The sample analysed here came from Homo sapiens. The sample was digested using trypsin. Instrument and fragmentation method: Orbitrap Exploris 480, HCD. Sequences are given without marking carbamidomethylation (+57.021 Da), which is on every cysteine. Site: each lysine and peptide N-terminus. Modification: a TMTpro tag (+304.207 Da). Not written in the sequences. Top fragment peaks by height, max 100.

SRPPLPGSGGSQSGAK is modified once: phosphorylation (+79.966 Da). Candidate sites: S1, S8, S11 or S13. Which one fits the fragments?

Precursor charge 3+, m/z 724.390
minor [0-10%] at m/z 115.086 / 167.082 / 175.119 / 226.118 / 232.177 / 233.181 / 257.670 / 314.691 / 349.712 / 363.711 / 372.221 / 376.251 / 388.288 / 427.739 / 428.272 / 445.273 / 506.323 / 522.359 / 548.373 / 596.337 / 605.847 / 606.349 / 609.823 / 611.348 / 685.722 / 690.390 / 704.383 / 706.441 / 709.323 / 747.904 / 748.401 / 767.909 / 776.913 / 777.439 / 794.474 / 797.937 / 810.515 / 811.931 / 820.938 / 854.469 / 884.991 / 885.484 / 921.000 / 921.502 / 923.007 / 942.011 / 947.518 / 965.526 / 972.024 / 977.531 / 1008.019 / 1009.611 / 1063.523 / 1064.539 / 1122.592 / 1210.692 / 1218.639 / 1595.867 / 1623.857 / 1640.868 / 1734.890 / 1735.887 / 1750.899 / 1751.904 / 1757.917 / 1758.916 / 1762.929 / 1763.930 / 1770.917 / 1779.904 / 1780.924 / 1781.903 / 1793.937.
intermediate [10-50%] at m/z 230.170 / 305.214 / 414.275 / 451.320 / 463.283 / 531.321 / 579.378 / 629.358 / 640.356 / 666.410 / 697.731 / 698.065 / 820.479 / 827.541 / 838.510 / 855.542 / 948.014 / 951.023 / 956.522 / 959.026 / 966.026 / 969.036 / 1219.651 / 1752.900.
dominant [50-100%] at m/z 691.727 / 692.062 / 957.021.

Placement on S11 fits y4 at 666.410 and y5 at 794.474; placement on S13 does not. Compatible with b10(2+) at 605.847 and b10 at 1210.692: S11. Not compatible: S8. The ions b5(2+) at 428.272, b10(2+) at 605.847 and b5 at 855.542 fit S11 and not S1. S11 is the site: SRPPLPGSGGS(ph)QSGAK.

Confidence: 98%
What each peak is: 305.214 whole tag; 314.691 b3-17(2+); 428.272 b5(2+); 451.320 y1; 522.359 y2; 531.321 b2-17; 579.378 y3; 605.847 b10(2+); 606.349 b10(2+) 13C; 609.823 y11-98(2+); 640.356 b11-98(2+); 666.410 y4; 691.727 precursor-98(3+); 692.062 precursor-98(3+) 13C; 704.383 b12-98(2+); 747.904 b13-98(2+); 748.401 b13-98(2+) 13C; 777.439 y5-17; 794.474 y5; 811.931 b15-98(2+); 827.541 a5; 838.510 b5-17; 855.542 b5; 977.531 y8-98; 1009.611 b7; 1210.692 b10; 1218.639 y11-98; 1779.904 y15